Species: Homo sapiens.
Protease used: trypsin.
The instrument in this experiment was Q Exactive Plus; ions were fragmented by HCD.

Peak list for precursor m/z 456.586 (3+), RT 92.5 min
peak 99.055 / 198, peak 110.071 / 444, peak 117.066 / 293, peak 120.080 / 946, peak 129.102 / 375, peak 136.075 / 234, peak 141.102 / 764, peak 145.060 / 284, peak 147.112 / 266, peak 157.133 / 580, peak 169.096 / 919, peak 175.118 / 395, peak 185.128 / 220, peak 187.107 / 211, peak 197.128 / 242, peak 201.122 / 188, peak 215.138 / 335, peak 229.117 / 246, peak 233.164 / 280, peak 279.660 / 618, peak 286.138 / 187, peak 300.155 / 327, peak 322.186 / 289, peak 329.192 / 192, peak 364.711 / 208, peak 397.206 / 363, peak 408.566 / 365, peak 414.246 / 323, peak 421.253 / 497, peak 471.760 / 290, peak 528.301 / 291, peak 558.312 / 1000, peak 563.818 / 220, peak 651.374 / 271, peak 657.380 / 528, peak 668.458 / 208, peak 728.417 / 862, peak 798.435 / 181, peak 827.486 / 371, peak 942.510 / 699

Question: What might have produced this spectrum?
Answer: GSPAIN(deam)VAVHVFR (0.99)

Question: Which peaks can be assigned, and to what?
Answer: 175.12 y1 +R; 322.19 y2 +F; 421.25 y3 +V; 558.31 y4 +H; 279.66 y4(2+); 657.38 y5 +V; 329.19 y5(2+); 728.42 y6 +A; 364.71 y6(2+); 827.49 y7 +V; 414.25 y7(2+); 942.51 y8 +N(deam); 471.76 y8(2+); 528.30 y9(2+) +I; 563.82 y10(2+) +A; 408.57 y11(3+) +P; 145.06 b2 +GS; 117.07 a2; 141.10 int(PA-CO); 157.13 int(AI-CO); 169.10 int(PA); 185.13 int(AI); 201.12 int(IN(deam)-CO); 229.12 int(IN(deam)); 286.14 int(N(deam)VA); 300.16 int(AIN(deam)); 397.21 int(PAIN(deam)); 110.07 immonium H; 120.08 immonium F